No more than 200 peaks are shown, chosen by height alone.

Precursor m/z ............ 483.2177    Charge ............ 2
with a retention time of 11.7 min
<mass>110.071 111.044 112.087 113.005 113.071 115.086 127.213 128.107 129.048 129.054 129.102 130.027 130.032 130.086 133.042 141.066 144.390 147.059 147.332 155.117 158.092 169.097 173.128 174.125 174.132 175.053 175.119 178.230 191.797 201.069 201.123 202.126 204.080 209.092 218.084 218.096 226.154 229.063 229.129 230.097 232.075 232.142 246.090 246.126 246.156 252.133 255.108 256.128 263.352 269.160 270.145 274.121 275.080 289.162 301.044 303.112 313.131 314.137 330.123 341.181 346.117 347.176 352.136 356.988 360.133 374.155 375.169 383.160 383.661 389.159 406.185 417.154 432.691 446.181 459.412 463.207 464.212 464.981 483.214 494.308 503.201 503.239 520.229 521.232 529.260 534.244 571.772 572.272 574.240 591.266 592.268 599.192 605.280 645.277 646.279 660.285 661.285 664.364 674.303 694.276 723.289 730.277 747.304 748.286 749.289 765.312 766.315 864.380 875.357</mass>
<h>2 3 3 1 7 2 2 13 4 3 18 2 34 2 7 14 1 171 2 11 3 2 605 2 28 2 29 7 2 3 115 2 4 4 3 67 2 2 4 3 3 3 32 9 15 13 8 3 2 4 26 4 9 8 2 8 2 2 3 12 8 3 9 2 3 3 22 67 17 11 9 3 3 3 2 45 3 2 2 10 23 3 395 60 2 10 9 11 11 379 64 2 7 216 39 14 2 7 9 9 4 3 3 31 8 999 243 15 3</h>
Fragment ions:
175.119	y1 +R
246.156	y2 +A
406.185	y3 +C(cam)
463.207	y4 +G
520.229	y5 +G
591.266	y6 +A
765.312	y7 +C(pam)
383.160	y7++
864.380	y8 +V
432.691	y8++
201.123	b2 +TV
375.169	b3 +C(pam)
158.092	y1-NH3
229.129	y2-NH3
389.159	y3-NH3
446.181	y4-NH3
503.201	y5-NH3
574.240	y6-NH3
748.286	y7-NH3
173.128	a2
347.176	a3
483.214	precursor++
204.080	C(cam)A-CO internal
218.096	C(pam)A-CO internal
232.075	C(cam)A internal
246.090	C(pam)A internal
246.126	VC(pam)-CO internal
274.121	VC(pam) internal
275.080	GGC(cam) internal
303.112	C(pam)AG internal
346.117	AGGC(cam) internal
360.133	C(pam)AGG internal
112.087	imm. R-NH3
133.042	imm. C(cam)
174.132	a2 isotope
202.126	b2 isotope
383.661	y7++ isotope
464.212	y4 isotope
521.232	y5 isotope
592.268	y6 isotope
749.289	y7-NH3 isotope
766.315	y7 isotope
Top hit: TVC(pam)AGGC(cam)AR [probable, 90%]
Formula: C36H64N14O13S2 | Monoisotopic mass: 964.4219 Da | Explained intensity: 81% | Organism: Homo sapiens

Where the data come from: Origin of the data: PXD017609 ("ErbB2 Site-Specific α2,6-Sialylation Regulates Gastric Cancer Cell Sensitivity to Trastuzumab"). The sample was taken from Homo sapiens. The proteins were cleaved with trypsin. The measurements used Orbitrap Fusion as the mass spectrometer and HCD for fragmentation.